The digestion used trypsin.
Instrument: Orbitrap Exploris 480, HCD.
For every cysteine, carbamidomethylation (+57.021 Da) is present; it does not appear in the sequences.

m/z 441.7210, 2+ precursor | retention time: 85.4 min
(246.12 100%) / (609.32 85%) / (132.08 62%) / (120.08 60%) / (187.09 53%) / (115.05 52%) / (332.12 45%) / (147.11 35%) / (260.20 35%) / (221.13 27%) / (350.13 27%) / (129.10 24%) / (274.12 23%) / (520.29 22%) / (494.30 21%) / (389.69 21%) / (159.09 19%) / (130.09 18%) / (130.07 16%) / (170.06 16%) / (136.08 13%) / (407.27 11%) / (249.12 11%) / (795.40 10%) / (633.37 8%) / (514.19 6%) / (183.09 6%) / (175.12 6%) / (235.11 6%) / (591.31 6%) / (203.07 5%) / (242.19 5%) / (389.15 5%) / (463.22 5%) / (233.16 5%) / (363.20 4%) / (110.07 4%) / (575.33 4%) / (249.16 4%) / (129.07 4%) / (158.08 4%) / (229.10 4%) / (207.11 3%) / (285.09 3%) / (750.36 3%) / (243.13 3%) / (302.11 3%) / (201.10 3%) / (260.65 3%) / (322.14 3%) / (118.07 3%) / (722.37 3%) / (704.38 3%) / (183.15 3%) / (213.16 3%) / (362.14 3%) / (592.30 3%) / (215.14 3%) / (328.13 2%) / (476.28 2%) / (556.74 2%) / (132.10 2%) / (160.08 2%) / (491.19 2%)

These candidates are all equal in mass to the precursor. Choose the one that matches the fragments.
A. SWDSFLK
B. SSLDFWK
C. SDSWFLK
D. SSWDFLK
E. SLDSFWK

It's A: SWDSFLK. The counts of b and y ions that match are 8 for A, 2 for B, 5 for C, 4 for D and 2 for E.

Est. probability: 99%
Peak annotations:
a2	246.12
y5	609.32
Imm-F	120.08
int(DSF-H2O)	332.12
y1	147.11
y2	260.20
int(DSF)	350.13
y1-H2O	129.10
b2	274.12
y4	494.30
y6-NH3(2+)	389.69
Imm-W	159.09
y1-NH3	130.09
y3	407.27
y6	795.40
int(SF)	235.11
y5-H2O	591.31
int(DS)	203.07
y2-H2O	242.19
b3	389.15
int(DSFL)	463.22
int(SF-CO)	207.11
int(WD)	302.11
y4-H2O	476.28